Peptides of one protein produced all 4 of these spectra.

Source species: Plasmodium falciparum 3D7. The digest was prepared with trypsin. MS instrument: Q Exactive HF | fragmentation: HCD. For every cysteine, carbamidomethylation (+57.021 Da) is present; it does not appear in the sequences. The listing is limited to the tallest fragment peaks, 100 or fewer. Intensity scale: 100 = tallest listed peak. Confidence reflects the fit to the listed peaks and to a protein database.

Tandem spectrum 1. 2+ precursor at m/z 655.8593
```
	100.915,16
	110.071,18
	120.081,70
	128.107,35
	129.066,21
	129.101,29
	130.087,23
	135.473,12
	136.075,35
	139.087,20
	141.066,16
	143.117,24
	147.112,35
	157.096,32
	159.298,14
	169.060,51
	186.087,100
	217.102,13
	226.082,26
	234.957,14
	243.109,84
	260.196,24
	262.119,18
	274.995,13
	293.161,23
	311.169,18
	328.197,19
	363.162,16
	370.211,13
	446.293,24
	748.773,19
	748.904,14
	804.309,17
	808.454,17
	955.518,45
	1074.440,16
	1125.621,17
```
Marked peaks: y(1) +K at 147.112, y(2) +L at 260.196, y(4) +SV at 446.293, y(7) +NTF at 808.454, y(8) +F at 955.518, y(10) +GI at 1125.621, b(2) +GQ at 186.087, b(3) +G at 243.109, y(1)-H2O at 129.101, y(1)-NH3 at 130.087, b(2)-NH3 at 169.060, b(3)-NH3 at 226.082, int FN at 262.119, int FNT at 363.162, immonium F at 120.081
Proposed sequence: GQGIFNTFSVLK (99%)

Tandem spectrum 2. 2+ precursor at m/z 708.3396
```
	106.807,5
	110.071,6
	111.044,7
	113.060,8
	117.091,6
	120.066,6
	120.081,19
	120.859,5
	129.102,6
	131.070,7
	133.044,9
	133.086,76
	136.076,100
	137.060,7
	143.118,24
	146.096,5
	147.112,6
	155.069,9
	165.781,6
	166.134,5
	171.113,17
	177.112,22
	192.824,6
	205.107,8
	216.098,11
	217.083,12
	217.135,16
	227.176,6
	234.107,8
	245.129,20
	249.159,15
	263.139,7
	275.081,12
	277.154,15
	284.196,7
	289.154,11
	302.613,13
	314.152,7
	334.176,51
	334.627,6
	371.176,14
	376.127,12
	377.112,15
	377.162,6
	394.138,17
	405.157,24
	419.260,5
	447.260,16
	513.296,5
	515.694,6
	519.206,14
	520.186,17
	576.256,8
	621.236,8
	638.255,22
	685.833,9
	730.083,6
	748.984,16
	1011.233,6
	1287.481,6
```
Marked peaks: y(1) +T at 120.066, y(2) +N at 234.107, y(3) +C at 394.138, y(5) +PF at 638.255, b(2) +AV at 171.113, b(3) +Y at 334.176, b(4) +L at 447.260, y(2)-H2O at 216.098, y(2)-NH3 at 217.083, y(3)-H2O at 376.127, y(3)-NH3 at 377.112, y(5)-NH3 at 621.236, a(2) at 143.118, int PF-CO at 217.135, int LL at 227.176, int PF at 245.129, int YL-CO at 249.159, int VY at 263.139, int CN at 275.081, int YL at 277.154, int PFC at 405.157, immonium F at 120.081, immonium C(cam) at 133.044, immonium Y at 136.076
Proposed sequence: AVYLLSMPFCNT (99%)

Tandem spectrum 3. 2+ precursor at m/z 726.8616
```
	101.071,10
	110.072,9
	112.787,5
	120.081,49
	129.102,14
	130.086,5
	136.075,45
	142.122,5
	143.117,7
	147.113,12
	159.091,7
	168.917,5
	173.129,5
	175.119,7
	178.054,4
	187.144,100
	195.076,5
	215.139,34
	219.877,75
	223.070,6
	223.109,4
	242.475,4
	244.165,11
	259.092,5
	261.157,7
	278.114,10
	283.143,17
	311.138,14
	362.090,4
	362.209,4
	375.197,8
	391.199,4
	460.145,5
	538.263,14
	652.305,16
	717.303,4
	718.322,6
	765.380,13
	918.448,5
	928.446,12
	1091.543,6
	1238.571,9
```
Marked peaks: y(1) +K at 147.113, y(2) +N at 261.157, y(3) +N at 375.197, y(4) +Y at 538.263, y(5) +N at 652.305, y(6) +L at 765.380, y(7) +Y at 928.446, y(9) +FY at 1238.571, b(2) +TI at 215.139, b(3) +F at 362.209, y(1)-H2O at 129.102, y(1)-NH3 at 130.086, a(2) at 187.144, int NY at 278.114, int FY-CO at 283.143, int FY at 311.138, int YLN at 391.199, immonium F at 120.081, immonium Y at 136.075
Proposed sequence: TIFYYLNYNNK (99%)

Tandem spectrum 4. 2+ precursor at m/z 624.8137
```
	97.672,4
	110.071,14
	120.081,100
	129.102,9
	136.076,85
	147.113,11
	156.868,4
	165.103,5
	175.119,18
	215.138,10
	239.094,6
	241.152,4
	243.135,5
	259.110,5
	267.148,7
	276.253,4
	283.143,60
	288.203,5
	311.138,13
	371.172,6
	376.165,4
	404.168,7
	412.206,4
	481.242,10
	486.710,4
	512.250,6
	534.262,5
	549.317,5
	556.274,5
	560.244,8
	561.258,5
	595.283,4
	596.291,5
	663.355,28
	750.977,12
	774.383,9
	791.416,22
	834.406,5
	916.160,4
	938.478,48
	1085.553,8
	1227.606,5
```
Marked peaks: y(1) +R at 175.119, y(2) +I at 288.203, y(4) +NF at 549.317, y(5) +N at 663.355, y(6) +Q at 791.416, y(7) +F at 938.478, y(8) +F at 1085.553, b(2) +YF at 311.138, y(6)-NH3 at 774.383, a(2) at 283.143, immonium F at 120.081, immonium Y at 136.076
Proposed sequence: YFFQNNFIR (99%)

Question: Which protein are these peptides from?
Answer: Uncharacterized protein (PF3D7_0922800, C0H552).